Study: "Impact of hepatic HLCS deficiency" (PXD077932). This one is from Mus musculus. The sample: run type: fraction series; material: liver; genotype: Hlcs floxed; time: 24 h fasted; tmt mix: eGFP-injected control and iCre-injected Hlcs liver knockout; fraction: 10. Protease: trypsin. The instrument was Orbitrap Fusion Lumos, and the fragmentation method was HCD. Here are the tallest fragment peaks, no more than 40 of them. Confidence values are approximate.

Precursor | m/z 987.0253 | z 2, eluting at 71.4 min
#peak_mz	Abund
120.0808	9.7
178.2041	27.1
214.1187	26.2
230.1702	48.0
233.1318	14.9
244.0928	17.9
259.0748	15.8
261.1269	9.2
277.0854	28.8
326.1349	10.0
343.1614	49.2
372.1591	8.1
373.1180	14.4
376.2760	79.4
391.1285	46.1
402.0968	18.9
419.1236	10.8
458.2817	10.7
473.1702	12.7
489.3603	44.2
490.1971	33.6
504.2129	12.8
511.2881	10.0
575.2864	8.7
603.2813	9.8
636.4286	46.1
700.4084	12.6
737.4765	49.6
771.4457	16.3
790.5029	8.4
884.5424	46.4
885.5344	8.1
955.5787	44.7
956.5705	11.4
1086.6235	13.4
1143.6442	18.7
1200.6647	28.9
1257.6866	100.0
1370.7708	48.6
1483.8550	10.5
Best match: VNEM(ox)IIGGGMAFTFLK(tmt)
How sure: 99%
Formula: C87[13C]4H146N19[15N]O24S2
Mass error: -0.2 ppm
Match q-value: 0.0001
Source protein: Phosphoglycerate kinase 1 (Pgk1, P09411)
Neutral mass: 1972.036 Da
Ions assigned:
mz,ion
1257.6866,y10
376.2760,y1
737.4765,y4
343.1614,b3
1370.7708,y11
230.1702,intact tag
884.5424,y5
391.1285,NEM(ox) internal
636.4286,y3
955.5787,y6
489.3603,y2
490.1971,b4
1200.6647,y9
277.0854,EM(ox) internal
214.1187,b2
1143.6442,y8
244.0928,NE internal
259.0748,EM(ox)-H2O internal
233.1318,M(ox)I-CO internal
373.1180,NEM(ox)-H2O internal
1086.6235,y7
504.2129,NEM(ox)I internal
473.1702,b4-NH3
1483.8550,y12
326.1349,b3-NH3
603.2813,b5
120.0808,imm. F
261.1269,M(ox)I internal
575.2864,a5